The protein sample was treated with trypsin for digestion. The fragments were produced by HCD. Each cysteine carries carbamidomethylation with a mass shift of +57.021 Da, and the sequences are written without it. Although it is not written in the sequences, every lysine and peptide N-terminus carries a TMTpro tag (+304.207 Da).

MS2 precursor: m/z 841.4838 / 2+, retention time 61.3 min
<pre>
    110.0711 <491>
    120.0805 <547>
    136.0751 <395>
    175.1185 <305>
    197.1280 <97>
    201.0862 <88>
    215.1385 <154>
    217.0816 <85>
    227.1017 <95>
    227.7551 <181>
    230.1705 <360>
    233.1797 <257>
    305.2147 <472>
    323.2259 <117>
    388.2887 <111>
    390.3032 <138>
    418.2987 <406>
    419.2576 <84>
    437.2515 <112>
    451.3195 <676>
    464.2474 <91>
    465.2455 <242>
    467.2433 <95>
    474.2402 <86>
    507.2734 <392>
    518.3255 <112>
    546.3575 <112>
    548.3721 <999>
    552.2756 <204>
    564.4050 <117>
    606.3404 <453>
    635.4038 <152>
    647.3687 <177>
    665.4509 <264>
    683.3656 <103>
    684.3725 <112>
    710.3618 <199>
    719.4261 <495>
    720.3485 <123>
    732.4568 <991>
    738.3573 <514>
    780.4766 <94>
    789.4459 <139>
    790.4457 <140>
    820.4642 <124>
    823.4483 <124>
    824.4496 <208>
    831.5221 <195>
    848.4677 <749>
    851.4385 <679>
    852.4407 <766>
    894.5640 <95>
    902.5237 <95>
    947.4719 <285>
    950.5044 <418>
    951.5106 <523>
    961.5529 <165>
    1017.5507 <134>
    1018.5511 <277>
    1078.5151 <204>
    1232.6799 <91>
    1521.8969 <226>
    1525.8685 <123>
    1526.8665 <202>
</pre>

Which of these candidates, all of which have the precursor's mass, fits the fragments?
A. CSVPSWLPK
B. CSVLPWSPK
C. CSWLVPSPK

Option C. b and y ions matched to peaks: 4 for A, 5 for B and 10 for C.

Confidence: secure
Matched peaks: 548.3721: y2, 732.4568: y4, 851.4385: b4, 451.3195: y1, 738.3573: b3, 305.2147: tag ion, 950.5044: b5, 465.2455: b1, 552.2756: b2, 710.3618: a3, 831.5221: y5, 635.4038: y3, 823.4483: a4, 720.3485: b3-H2O, 437.2515: a1